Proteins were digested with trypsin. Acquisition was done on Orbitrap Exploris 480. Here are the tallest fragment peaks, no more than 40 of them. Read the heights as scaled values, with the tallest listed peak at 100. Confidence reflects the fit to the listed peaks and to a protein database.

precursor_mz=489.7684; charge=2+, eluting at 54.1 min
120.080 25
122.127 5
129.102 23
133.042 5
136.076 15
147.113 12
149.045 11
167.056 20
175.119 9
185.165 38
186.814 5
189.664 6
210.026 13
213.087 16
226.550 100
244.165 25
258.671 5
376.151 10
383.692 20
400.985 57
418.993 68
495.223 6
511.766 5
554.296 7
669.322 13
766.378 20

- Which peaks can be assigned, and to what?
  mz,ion
120.080,F immonium
129.102,y1-H2O+
136.076,Y immonium
147.113,y1+
185.165,a2+
244.165,y2+
376.151,internal-PDY
383.692,y6++
554.296,y4+
669.322,y5+
766.378,y6+

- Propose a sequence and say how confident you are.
  LVPDYFPK - near certain

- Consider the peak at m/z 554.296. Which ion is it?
  m/z 554.296 is y4+: the last 4 residues (YFPK), charge 1+.

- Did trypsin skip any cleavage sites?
  Missed sites: 0.

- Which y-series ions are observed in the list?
  y1, y2, y4, y5 and y6.